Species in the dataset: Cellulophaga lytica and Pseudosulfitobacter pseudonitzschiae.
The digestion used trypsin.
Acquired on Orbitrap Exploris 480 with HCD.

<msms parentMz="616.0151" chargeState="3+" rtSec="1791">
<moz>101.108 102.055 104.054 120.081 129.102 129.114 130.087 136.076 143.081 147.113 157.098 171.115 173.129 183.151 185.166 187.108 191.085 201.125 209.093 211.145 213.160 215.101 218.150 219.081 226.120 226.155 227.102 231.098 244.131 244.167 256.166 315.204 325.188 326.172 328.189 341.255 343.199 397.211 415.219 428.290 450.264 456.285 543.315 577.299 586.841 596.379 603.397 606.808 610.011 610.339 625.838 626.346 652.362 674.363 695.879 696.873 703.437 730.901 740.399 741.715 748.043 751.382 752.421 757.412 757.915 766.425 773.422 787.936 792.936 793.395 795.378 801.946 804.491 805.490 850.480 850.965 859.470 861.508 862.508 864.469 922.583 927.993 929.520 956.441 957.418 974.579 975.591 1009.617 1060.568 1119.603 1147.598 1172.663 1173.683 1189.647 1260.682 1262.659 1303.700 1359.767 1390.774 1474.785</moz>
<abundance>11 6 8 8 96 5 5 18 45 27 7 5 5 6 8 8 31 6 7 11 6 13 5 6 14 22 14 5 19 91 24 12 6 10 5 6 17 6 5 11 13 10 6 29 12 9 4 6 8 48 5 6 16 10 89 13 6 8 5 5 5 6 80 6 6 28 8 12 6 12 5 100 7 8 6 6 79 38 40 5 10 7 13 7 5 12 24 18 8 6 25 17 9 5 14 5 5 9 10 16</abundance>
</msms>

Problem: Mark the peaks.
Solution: y1 +K at 147.113, y2 +P at 244.167, y3 +A at 315.204, y6 +PLA at 596.379, y9 +GLR at 922.583, y10 +S at 1009.617, y11 +Y at 1172.663, y11++ at 586.841, y12 +M at 1303.700, y12++ at 652.362, y13 +S at 1390.774, y13++ at 695.879, y14++ +L at 752.421, y16++ +DV at 859.470, b2 +KD at 244.131, b3 +V at 343.199, b4 +L at 456.285, b5 +S at 543.315, b6 +M at 674.363, b11++ at 625.838, b13++ +PL at 730.901, b14++ +A at 766.425, b15++ +A at 801.946, b16++ +P at 850.480, y1-H2O at 129.102, y1-NH3 at 130.087, y2-H2O at 226.155, y16-NH3++ at 850.965, b2-H2O at 226.120, b2-NH3 at 227.102, b3-H2O at 325.188, b3-NH3 at 326.172, b14-H2O++ at 757.412, b14-NH3++ at 757.915, b15-H2O++ at 792.936, a1 at 101.108, a4 at 428.290, precursor-H2O+++ at 610.011, precursor-NH3+++ at 610.339, internal AA at 143.081, internal GL at 171.115, internal LS-CO at 173.129, internal PL-CO at 183.151, internal VL-CO at 185.166, internal DV-CO at 187.108, internal SM-CO at 191.085, internal LS at 201.125, internal PL at 211.145, internal VL at 213.160, internal DV at 215.101, internal SM at 219.081, internal LAA at 256.166, internal DVL at 328.189, internal DVLS at 415.219, imm. M at 104.054, imm. R at 129.114, imm. Y at 136.076

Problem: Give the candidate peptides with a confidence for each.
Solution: KDVLSMYSGLRPLAAPK
Conf.: 0.99